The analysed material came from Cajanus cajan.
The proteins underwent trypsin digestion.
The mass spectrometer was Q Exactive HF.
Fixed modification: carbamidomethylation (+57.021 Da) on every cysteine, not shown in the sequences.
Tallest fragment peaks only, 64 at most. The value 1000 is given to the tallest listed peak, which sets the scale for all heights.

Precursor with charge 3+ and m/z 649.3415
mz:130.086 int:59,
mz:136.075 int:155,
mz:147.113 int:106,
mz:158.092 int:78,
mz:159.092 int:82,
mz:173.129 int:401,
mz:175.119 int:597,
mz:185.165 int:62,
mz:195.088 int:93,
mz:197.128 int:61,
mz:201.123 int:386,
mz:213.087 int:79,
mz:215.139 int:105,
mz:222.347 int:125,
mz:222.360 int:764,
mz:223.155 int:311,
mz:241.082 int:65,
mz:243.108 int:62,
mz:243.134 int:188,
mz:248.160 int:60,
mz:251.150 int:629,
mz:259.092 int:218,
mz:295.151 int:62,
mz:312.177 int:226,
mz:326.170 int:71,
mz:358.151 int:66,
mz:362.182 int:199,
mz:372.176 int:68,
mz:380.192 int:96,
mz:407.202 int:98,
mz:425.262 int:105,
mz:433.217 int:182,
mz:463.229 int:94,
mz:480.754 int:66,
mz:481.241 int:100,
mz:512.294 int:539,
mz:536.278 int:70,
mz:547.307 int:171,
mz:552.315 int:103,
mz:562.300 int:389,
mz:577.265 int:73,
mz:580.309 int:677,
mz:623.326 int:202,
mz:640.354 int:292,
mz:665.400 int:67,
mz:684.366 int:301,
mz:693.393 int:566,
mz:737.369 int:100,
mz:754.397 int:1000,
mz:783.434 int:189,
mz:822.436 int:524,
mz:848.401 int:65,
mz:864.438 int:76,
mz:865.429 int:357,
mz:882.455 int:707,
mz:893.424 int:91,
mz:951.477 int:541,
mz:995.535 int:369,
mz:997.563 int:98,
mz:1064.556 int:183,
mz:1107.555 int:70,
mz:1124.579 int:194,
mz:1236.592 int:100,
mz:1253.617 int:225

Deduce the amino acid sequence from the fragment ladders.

Precursor m/z 649.3415 at 3+ works out to 1945.003 Da neutral mass.

y-ion series, C-terminus onward, starting at 19.018 (water plus a proton):
y1 175.119: +156.101 = R
y2 312.177: +137.058 = H
y3 425.262: +113.085 = L/I
y4 512.294: +87.032 = S
y5 640.354: +128.060 = Q
y6 754.397: +114.043 = N
y7 882.455: +128.058 = Q
y8 995.535: +113.080 = L/I
y9 1124.579: +129.044 = E
y10 1253.617: +129.038 = E
Step from the final y ion to the whole peptide (MH+): 692.39 = an unresolved gap

b ladder, read from the N-terminal end, beginning with a proton (1.007):
b2 251.150: +250.143 = a gap, perhaps H + L/I
b3 380.192: +129.042 = E
b4 481.241: +101.049 = T
b5 580.309: +99.068 = V
b6 693.393: +113.084 = L/I
b7 822.436: +129.043 = E
b8 951.477: +129.041 = E
b9 1064.556: +113.079 = L/I

That gives {250.143}ETVLEELQNQSLHR; these steps do not settle the rest. I and L are not distinguished.

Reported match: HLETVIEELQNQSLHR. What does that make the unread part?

250.143 Da is HL, whose residues add up to 250.143.
The peptide's calculated mass is 1945.002 Da.

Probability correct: 99%
Peak identities:
| m/z | ion |
|---|---|
| 158.092 | y1-NH3 |
| 173.129 | int. TV-CO |
| 175.119 | y1 |
| 201.123 | int. TV |
| 215.139 | int. LE-CO |
| 223.155 | a2 |
| 241.082 | int. EE-H2O |
| 243.108 | int. QN |
| 243.134 | int. LE |
| 251.150 | b2 |
| 259.092 | int. EE |
| 295.151 | y2-NH3 |
| 312.177 | y2 |
| 362.182 | b3-H2O |
| 372.176 | int. IEE |
| 380.192 | b3 |
| 425.262 | y3 |
| 433.217 | y7-NH3^2 |
| 463.229 | b4-H2O |
| 481.241 | b4 |
| 512.294 | y4 |
| 552.315 | a5 |
| 562.300 | b5-H2O |
| 580.309 | b5 |
| 623.326 | y5-NH3 |
| 640.354 | y5 |
| 665.400 | a6 |
| 693.393 | b6 |
| 737.369 | y6-NH3 |
| 754.397 | y6 |
| 822.436 | b7 |
| 864.438 | y7-H2O |
| 865.429 | y7-NH3 |
| 882.455 | y7 |
| 951.477 | b8 |
| 995.535 | y8 |
| 1064.556 | b9 |
| 1107.555 | y9-NH3 |
| 1124.579 | y9 |
| 1236.592 | y10-NH3 |
| 1253.617 | y10 |